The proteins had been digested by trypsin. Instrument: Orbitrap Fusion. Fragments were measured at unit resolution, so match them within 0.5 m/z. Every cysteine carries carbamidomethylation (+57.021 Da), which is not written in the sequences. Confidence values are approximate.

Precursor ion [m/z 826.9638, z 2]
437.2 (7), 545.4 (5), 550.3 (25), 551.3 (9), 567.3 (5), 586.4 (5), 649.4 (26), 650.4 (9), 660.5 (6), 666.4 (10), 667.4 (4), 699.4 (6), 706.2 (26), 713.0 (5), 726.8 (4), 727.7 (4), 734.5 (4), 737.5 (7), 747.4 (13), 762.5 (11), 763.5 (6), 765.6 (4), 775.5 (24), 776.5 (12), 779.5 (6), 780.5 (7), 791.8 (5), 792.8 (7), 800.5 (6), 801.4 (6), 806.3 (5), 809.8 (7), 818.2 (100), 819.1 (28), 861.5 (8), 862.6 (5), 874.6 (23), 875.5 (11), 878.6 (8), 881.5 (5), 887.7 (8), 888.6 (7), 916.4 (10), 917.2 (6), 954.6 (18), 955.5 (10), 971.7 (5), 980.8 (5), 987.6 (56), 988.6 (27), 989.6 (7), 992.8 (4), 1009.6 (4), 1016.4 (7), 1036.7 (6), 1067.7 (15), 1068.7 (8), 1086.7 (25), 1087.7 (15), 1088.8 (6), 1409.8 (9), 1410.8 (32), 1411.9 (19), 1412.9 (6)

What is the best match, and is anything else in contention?
QNPNLVLVDTDIIAK
Confidence: firm, 98%

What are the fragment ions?
b4-NH3 at 437.2 | b5-NH3 at 550.3 | b5-NH3 isotope at 551.3 | b5 at 567.3 | b6-NH3 at 649.4 | b6-NH3 isotope at 650.4 | y6 at 660.5 | b6 at 666.4 | b6 isotope at 667.4 | y13²⁺ at 706.2 | b7-NH3 at 762.5 | b7-NH3 isotope at 763.5 | y7 at 775.5 | y7 isotope at 776.5 | b7 at 779.5 | parent-H2O²⁺ at 818.2 | b8-NH3 at 861.5 | b8-NH3 isotope at 862.6 | y8 at 874.6 | y8 isotope at 875.5 | b8 at 878.6 | y9 at 987.6 | y9 isotope at 988.6 | y10 at 1086.7 | y10 isotope at 1087.7 | y13 at 1410.8 | y13 isotope at 1411.9

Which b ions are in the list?
b5, b6, b7 and b8.

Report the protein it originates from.
Glycerol dehydrogenase (PTZ04_04905, A0ABT5UKZ9), residues 145 to 159; number of other genes with the same peptide: 1.

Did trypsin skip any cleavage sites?
Count: 0.

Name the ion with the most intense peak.
It is parent-H2O²⁺ at m/z 818.2: the whole peptide after loss of water.